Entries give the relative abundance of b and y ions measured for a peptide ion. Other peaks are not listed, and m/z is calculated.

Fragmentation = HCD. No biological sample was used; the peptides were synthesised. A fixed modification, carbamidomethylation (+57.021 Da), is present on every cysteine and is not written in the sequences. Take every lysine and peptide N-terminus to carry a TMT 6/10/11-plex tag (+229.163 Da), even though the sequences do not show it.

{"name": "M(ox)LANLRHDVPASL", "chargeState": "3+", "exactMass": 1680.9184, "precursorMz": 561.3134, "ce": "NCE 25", "mz": [132.102, 219.134, 387.224, 472.781, 486.292, 490.290, 541.311, 598.824, 648.358, 696.885, 732.403, 775.919], "intensity": [90, 220, 300, 10, 20, 20, 30, 340, 1000, 20, 330, 140], "label": ["y1", "y2", "y4", "b6 2+", "y5", "b2", "b7 2+", "b8 2+", "b9 2+", "b10 2+", "b11 2+", "b12 2+"]}

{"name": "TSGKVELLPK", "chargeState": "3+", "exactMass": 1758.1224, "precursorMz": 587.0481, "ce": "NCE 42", "mz": [237.168, 331.218, 376.276, 416.768, 418.250, 466.302, 473.328, 475.271, 530.824, 586.413, 643.908, 671.447, 699.497, 714.963, 828.539, 832.529, 927.608, 931.598, 1060.640, 1173.724, 1286.808], "intensity": [30, 80, 170, 110, 50, 80, 1000, 20, 650, 130, 190, 30, 60, 80, 50, 30, 20, 20, 60, 50, 30], "label": ["y2 2+", "b1", "y1", "b4 2+", "b2", "b5 2+", "y2", "b3", "b6 2+", "y3", "b8 2+", "y8 2+", "y4", "y9 2+", "y5", "b4", "y6", "b5", "b6", "b7", "b8"]}

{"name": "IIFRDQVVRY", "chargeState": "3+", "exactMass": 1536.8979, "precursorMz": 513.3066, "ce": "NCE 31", "mz": [182.081, 338.182, 343.254, 380.258, 437.251, 437.771, 456.338, 468.257, 501.800, 536.319, 541.791, 551.335, 598.333, 600.869, 603.407, 664.378, 779.405, 874.535], "intensity": [180, 110, 370, 250, 430, 770, 1000, 30, 530, 460, 70, 850, 500, 890, 420, 600, 460, 50], "label": ["y1", "y2", "b1", "b4 2+", "y3", "b5 2+", "b2", "y7 2+", "b6 2+", "y4", "y8 2+", "b7 2+", "y9 2+", "b8 2+", "b3", "y5", "y6", "b5"]}

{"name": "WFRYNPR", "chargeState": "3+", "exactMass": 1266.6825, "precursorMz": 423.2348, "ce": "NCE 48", "mz": [136.589, 175.119, 272.172, 353.193, 360.213, 386.215, 416.250, 426.727, 498.766, 547.293, 549.278, 563.318], "intensity": [20, 1000, 700, 20, 270, 180, 670, 60, 10, 10, 310, 180], "label": ["y2 2+", "y1", "y2", "y5 2+", "b3 2+", "y3", "b1", "y6 2+", "b5 2+", "b6 2+", "y4", "b2"]}

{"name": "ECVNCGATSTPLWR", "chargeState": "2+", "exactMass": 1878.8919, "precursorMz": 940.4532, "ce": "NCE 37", "mz": [175.119, 359.213, 361.198, 474.282, 519.243, 571.335, 618.312, 672.383, 732.355, 759.415, 860.462, 892.385, 949.407, 988.521, 1020.444, 1121.492, 1148.552, 1208.524, 1262.595, 1309.571, 1361.663, 1519.708, 1521.694, 1705.788], "intensity": [930, 880, 190, 30, 1000, 650, 430, 130, 530, 170, 180, 240, 310, 330, 390, 230, 250, 190, 430, 190, 160, 60, 270, 90], "label": ["y1", "b1", "y2", "y3", "b2", "y4", "b3", "y5", "b4", "y6", "y7", "b5", "b6", "y9", "b7", "b8", "y10", "b9", "y11", "b10", "y12", "b12", "y13", "b13"]}

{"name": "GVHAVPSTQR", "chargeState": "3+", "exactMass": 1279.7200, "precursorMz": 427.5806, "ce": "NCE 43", "mz": [175.119, 262.163, 287.192, 294.659, 297.682, 303.178, 386.260, 404.225, 491.257, 523.319, 588.310, 594.356, 687.378, 758.416], "intensity": [140, 580, 190, 20, 30, 30, 1000, 40, 130, 270, 280, 50, 20, 10], "label": ["y1", "b3 2+", "b1", "y5 2+", "b4 2+", "y2", "b2", "y3", "y4", "b3", "y5", "b4", "y6", "y7"]}